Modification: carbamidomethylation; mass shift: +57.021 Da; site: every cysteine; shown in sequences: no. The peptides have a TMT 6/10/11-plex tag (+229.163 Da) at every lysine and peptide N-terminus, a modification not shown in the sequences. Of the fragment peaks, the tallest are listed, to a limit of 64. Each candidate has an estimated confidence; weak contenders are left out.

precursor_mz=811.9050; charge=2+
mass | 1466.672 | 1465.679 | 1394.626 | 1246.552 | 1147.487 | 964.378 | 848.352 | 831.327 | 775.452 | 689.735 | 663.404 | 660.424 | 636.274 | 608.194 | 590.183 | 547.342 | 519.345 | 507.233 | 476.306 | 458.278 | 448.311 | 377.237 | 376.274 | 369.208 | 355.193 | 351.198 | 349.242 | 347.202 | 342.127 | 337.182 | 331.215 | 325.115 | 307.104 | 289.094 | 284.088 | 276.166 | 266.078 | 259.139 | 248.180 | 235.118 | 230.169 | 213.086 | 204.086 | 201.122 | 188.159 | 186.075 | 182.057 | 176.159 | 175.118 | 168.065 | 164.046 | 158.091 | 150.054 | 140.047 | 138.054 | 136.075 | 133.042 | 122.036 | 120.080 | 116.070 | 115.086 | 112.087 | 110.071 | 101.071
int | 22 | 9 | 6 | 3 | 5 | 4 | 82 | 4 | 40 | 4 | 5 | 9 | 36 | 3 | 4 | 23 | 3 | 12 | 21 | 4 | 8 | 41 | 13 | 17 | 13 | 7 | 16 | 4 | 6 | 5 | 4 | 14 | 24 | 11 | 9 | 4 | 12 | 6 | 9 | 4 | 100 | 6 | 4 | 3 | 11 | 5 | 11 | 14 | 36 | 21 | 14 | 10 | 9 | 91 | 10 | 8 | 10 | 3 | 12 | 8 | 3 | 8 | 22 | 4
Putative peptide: FVAIDPDECATR
Assignment confidence: 0.99
Modified residues: only the fixed ones
Elemental formula: C67[13C]4H112N17[15N]O23S
Intensity explained: 52%
Observed mass: 1621.795 Da
Specificity: one end was not made by the enzyme
Order not fixed by the main ion series: P6-D7
Labelled peaks: y1 (175.12) | y2 (276.17) | y3 (347.20) | y4 (507.23) | y5 (636.27) | y7 (848.35) | b1 (377.24) | b2 (476.31) | b3 (547.34) | b4 (660.42) | b5 (775.45) | y1-NH3 (158.09) | y2-NH3 (259.14) | y7-NH3 (831.33) | a1 (349.24) | a2 (448.31) | a3 (519.35) | int. PDE (342.13) | immonium R-NH3 (112.09) | immonium F (120.08) | immonium C(cam) (133.04) | intact tag (230.17)

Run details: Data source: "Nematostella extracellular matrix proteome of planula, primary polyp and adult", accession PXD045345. The sample was taken from Nematostella vectensis. Recorded for this sample: material: decellularized mesoglea (extracellular matrix). Protease used: trypsin. Source instrument: Q Exactive.